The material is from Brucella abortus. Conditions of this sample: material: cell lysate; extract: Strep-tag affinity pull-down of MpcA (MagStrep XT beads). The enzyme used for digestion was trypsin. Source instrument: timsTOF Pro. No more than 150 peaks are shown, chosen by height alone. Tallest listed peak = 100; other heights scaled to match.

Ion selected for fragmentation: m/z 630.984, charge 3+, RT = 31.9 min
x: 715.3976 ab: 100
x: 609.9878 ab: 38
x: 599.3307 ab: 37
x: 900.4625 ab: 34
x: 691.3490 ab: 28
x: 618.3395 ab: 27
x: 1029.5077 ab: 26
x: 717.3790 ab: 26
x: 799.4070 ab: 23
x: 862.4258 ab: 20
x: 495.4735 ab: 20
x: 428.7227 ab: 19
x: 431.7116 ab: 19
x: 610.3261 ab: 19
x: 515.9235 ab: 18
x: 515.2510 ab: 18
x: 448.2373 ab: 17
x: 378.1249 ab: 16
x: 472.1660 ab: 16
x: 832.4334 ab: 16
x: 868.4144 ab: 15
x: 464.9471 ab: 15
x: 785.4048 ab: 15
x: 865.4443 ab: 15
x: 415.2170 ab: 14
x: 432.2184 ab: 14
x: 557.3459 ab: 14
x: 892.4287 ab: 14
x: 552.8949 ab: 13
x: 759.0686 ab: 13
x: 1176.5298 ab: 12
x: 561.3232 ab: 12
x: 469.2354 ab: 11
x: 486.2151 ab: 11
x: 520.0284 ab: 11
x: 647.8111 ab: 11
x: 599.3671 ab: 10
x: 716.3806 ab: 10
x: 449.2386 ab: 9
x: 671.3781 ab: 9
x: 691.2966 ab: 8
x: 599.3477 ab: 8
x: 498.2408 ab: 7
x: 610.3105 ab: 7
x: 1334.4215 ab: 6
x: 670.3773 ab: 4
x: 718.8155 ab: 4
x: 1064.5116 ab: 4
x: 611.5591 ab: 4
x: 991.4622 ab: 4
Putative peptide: KELDIAETEM[Oxidation]PGLMAAR (0.99)
Calculated monoisotopic mass: 1889.9227 Da
Explained intensity: 43%
Cleavages seen: 9 of 16
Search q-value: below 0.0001
Organism: Brucella abortus
Observed mass: 1889.930 Da
Peak identities: y4 (448.2373), y5 (561.3232), y6 (618.3395), y7 (715.3976), y8 (862.4258), y8²⁺ (431.7116), y9 (991.4622), b5 (599.3477), b6 (670.3773), b7 (799.4070), b8 (900.4625), b9 (1029.5077), b9²⁺ (515.2510), b10 (1176.5298), b4-NH3 (469.2354), int IAET (415.2170), y4+i (449.2386)